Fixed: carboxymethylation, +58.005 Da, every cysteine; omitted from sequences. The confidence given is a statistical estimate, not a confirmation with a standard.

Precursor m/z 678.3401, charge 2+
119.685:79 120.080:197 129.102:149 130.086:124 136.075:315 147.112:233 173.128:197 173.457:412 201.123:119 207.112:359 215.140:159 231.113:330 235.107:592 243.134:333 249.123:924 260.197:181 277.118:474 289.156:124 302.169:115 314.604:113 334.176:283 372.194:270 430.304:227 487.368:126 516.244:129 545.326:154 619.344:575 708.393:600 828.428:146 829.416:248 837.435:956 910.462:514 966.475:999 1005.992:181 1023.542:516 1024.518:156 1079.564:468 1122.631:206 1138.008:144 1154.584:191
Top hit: EFLEEYDAVLK - 99%
Chemical formula: C63H94N12O21; Explained intensity: 54%; Bonds covered: 8 of 10; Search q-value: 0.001; Taxon: Mus musculus
Peak identities: {"120.080": "immonium F", "129.102": "y1-H2O", "130.086": "y1-NH3", "136.075": "immonium Y", "147.112": "y1", "215.140": "internal LE-CO", "243.134": "internal LE", "249.123": "a2", "260.197": "y2", "277.118": "b2", "372.194": "b3-H2O", "430.304": "y4", "545.326": "y5", "708.393": "y6", "837.435": "y7", "966.475": "y8", "1079.564": "y9"}

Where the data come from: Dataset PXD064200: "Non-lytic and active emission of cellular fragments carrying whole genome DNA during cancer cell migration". Source species: Mus musculus. EV proteins from 200 ml conditioned medium; 20 µg in-gel stacking, DTT reduction, alkylation, trypsin; C18 nanoLC 3 h gradient; Orbitrap Fusion DDA, MS1 120k, HCD 15k, top speed. Enzymatic digestion was performed using trypsin. Spectra were acquired on Orbitrap Fusion.